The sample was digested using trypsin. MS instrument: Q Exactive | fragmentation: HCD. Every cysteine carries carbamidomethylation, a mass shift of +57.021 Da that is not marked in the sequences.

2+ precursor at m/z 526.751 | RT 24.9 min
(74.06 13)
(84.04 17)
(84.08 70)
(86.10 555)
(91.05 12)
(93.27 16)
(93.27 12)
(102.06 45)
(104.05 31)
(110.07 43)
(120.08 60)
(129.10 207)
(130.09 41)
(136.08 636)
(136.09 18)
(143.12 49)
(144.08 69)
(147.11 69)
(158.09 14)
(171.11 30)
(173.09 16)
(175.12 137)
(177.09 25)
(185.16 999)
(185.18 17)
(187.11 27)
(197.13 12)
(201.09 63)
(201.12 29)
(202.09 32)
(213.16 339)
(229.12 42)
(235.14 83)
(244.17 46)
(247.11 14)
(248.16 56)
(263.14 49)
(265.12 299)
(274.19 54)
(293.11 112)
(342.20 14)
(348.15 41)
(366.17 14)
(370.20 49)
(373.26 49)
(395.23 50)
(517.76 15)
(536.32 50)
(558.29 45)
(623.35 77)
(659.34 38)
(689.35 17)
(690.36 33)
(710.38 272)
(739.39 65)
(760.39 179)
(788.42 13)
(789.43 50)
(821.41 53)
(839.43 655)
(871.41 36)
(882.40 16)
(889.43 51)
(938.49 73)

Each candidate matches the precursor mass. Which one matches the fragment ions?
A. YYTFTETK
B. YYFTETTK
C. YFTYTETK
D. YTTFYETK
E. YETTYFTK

E (YETTYFTK). b and y ion matches: 3 for A, 3 for B, 3 for C, 5 for D and 8 for E.

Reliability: high, 99%
Peak identities: Imm-Y at 136.08 | a2 at 265.12 | y1-H2O at 129.10 | y6 at 760.39 | b2 at 293.11 | Imm-K-NH3 at 84.08 | y1 at 147.11 | Imm-F at 120.08 | y2 at 248.16 | y7 at 889.43 | y3 at 395.23 | Imm-E at 102.06 | y4 at 558.29 | y1-NH3 at 130.09 | y5 at 659.34 | y7-H2O at 871.41 | Imm-E-H2O at 84.04 | a3 at 366.17 | Imm-T at 74.06
Further peaks fit a co-eluting peptide: LVESSYVVR (2+, m/z 526.29): y1 at 175.12 | b2 at 213.16 | y2 at 274.19 | b3 at 342.20 | y3 at 373.26 | y4 at 536.32 | y5 at 623.35 | y6 at 710.38 | y7 at 839.43 | y8 at 938.49